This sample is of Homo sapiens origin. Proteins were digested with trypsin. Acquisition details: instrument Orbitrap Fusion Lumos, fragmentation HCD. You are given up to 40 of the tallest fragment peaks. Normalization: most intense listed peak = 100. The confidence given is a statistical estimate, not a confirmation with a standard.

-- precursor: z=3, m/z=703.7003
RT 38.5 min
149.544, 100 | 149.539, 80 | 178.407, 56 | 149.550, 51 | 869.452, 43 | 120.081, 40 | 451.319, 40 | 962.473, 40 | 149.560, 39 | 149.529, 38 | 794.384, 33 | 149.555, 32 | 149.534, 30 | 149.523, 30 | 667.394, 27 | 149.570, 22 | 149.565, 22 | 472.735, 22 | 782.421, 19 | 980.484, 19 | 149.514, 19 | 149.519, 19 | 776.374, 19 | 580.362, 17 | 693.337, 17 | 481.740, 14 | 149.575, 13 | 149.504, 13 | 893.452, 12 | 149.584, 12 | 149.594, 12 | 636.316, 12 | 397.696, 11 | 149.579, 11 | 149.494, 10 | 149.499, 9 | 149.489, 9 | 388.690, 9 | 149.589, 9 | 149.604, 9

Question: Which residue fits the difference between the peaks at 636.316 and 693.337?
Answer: The spacing comes out at 57.021. That corresponds to glycine (G), residue mass 57.021.

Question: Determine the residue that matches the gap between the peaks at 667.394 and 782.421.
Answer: Observed 115.027, residue mass 115.027, matched to aspartate (D).

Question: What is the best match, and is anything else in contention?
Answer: (tmtpro)-DSEGTVSFLSDSEK(tmtpro)
Estimated probability: 99%

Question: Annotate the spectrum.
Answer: 120.081 (F immonium); 451.319 (y_1); 580.362 (y_2); 636.316 (b_3); 667.394 (y_3); 693.337 (b_4); 776.374 (b_5-H2O); 782.421 (y_4); 794.384 (b_5); 869.452 (y_5); 893.452 (b_6); 962.473 (b_7-H2O); 980.484 (b_7)

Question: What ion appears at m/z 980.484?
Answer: The peak at m/z 980.484 is assigned to b_7, which represents the first 7 residues (DSEGTVS), charge 1+.

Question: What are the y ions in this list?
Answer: y1, y2, y3, y4 and y5.